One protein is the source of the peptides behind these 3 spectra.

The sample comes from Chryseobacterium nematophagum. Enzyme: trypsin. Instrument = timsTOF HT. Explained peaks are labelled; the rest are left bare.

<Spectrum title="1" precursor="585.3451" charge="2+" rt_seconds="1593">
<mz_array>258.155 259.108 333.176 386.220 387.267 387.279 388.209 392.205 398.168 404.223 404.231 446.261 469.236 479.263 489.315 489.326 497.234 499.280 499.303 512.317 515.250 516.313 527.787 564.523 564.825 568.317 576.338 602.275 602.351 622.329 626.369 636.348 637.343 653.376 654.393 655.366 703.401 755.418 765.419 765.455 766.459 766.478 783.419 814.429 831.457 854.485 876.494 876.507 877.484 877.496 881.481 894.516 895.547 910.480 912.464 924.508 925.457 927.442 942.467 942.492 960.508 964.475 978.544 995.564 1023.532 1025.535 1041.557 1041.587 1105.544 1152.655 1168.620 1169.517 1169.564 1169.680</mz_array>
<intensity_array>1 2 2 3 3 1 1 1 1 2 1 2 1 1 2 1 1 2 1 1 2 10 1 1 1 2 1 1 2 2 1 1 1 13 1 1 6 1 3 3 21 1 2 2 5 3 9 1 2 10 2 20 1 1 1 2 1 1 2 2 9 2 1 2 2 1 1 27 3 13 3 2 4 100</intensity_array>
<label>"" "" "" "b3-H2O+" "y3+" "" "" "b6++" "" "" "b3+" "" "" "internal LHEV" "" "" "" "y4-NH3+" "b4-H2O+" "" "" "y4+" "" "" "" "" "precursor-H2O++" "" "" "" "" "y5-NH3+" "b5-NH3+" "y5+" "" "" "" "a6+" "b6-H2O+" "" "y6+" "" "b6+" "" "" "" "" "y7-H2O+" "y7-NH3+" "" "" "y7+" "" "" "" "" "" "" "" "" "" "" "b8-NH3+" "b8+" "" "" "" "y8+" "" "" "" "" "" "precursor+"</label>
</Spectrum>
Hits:
- KFQLHEVIR [very strong, 99%]

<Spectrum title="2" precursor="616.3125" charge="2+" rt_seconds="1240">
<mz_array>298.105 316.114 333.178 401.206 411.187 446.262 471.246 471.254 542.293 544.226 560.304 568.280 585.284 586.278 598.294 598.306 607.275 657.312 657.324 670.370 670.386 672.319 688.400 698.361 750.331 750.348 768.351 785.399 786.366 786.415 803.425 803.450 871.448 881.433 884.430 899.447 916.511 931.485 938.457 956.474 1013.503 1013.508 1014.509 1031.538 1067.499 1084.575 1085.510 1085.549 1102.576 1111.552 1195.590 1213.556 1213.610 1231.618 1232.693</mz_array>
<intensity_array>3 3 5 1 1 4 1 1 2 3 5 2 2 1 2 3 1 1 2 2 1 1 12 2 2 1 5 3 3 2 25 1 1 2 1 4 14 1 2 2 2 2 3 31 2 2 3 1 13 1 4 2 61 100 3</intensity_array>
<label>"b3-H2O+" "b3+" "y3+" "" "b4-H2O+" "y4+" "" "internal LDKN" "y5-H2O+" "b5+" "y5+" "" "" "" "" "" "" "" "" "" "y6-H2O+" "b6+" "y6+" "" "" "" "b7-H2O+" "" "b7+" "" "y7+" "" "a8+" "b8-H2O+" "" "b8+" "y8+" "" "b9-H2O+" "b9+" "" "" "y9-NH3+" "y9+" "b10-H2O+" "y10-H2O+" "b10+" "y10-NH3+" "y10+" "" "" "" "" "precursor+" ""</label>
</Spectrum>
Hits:
- EADLDKNIGEK [very strong, 99%]

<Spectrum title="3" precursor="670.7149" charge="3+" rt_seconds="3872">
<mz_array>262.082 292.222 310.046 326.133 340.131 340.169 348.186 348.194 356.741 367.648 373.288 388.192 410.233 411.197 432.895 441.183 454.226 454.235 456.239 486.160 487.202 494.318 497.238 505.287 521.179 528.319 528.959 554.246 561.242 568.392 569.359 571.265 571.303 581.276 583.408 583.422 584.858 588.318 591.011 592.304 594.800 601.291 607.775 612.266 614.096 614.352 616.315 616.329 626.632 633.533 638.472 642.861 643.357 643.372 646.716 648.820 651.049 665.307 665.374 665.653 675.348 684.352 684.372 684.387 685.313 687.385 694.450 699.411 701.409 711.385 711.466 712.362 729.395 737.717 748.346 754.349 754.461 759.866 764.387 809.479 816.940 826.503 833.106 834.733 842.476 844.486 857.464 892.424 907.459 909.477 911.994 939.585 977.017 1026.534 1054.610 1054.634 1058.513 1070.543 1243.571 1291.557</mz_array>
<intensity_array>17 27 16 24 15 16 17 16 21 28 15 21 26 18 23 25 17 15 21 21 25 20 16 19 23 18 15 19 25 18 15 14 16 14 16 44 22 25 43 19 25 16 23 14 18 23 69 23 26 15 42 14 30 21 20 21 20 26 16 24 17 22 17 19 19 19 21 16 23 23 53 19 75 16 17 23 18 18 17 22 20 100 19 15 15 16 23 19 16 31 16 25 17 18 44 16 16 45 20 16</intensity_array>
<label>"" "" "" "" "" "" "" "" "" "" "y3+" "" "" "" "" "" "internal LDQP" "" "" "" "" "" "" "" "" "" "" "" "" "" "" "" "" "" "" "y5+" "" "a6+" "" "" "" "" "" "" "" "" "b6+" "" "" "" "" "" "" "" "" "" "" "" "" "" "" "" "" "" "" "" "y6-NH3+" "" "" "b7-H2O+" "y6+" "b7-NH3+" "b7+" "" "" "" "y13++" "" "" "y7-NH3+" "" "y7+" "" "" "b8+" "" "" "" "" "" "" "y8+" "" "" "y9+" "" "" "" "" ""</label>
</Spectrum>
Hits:
- LSGMNIIINDLDQPLIIK [very strong, 99%]

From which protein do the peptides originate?
starch synthase (D1631_15570, A0A3M7LAJ4).

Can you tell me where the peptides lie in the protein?
KFQLHEVIR (54-62), LSGMNIIINDLDQPLIIK (63-80), EADLDKNIGEK (180-190).

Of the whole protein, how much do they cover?
Of 256 residues, they cover 38 (15%).